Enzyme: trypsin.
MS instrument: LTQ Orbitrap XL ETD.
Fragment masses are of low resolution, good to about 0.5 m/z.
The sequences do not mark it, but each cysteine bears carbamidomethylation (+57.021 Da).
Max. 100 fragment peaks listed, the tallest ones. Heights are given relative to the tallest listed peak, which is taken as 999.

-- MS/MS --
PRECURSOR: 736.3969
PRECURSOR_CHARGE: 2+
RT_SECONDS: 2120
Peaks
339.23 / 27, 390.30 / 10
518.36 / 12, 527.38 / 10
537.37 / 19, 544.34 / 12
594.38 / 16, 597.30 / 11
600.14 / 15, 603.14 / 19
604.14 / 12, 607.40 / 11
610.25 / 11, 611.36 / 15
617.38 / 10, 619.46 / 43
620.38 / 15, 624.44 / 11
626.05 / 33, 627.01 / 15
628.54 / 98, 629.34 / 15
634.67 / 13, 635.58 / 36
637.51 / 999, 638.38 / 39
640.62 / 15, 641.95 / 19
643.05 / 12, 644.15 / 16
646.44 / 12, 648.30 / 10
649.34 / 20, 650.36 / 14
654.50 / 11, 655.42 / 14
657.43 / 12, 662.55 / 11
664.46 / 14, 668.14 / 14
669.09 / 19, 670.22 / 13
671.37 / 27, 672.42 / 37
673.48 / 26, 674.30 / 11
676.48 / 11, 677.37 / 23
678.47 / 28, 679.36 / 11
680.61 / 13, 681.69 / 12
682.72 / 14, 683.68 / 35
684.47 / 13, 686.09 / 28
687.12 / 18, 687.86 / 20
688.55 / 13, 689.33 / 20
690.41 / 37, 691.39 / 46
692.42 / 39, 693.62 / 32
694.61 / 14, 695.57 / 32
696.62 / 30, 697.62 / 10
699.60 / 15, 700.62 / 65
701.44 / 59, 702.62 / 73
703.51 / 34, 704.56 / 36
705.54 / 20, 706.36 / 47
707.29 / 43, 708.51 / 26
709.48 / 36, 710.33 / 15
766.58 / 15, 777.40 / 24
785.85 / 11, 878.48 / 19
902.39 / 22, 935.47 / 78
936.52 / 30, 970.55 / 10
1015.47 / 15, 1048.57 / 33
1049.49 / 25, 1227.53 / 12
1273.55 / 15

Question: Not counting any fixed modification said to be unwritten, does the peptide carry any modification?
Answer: Nope.

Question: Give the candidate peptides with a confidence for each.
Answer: VVPQIGTASTQSQR, confident, 99%

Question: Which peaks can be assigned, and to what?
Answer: 619.46 y5 | 706.36 y6 | 777.40 y7 | 935.47 y9 | 1048.57 y10 | 637.51 y12^2+ | 695.57 b7 | 628.54 y12-18^2+ | 677.37 b7-18 | 620.38 y5 iso1 | 1049.49 y10 iso1

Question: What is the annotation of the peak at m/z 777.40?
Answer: The peak at m/z 777.40 is assigned to y7, which represents the last 7 residues (ASTQSQR), charge 1+.

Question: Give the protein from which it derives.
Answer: Putative acetyltransferase (C3747_14g258, A0A2V2VH65), residues 178 to 191; number of other genes with the same peptide: 2.

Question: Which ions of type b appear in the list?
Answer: b7.

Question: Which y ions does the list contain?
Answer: y5, y6, y7, y9, y10 and y12.